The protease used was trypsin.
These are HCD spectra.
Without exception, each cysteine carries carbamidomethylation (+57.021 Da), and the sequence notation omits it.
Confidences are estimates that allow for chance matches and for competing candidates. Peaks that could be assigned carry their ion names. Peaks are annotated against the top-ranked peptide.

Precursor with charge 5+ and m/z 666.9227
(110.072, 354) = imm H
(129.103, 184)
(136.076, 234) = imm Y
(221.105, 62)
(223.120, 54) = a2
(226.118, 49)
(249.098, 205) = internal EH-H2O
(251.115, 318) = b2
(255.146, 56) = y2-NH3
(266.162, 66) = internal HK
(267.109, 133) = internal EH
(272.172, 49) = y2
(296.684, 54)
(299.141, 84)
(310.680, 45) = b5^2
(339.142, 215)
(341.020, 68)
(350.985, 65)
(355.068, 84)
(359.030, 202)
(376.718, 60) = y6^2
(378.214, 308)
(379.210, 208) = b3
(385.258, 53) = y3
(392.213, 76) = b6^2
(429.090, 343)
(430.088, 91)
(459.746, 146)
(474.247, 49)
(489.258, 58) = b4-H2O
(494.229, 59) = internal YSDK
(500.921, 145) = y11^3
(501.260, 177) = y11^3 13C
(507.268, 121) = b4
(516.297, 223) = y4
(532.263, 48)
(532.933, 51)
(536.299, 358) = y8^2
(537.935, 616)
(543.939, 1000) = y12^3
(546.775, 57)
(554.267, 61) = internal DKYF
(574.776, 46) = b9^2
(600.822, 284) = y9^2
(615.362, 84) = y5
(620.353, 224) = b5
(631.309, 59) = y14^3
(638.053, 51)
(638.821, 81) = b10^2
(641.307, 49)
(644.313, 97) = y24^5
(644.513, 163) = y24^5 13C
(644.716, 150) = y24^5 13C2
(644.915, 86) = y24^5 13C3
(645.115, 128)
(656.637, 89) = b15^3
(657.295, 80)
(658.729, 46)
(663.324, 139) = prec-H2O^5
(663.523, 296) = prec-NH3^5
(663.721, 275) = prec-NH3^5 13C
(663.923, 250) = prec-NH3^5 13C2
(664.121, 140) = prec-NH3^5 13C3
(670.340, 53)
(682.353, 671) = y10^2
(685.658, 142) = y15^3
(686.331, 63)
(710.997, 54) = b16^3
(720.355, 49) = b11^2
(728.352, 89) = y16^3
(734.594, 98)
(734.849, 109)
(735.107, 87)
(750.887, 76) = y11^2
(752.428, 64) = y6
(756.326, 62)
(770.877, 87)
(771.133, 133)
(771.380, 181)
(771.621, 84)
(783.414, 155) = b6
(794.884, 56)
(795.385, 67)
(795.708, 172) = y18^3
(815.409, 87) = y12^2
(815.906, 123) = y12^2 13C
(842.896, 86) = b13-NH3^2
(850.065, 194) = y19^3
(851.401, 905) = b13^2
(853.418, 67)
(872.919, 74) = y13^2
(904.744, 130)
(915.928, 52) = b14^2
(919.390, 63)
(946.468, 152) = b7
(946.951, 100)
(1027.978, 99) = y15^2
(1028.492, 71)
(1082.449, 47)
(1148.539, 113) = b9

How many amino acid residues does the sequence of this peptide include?
Number of residues: 25.

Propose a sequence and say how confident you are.
(+42.01)-AHKQIYYSDKYFDEHYEYRHVMLPR
Conf.: confident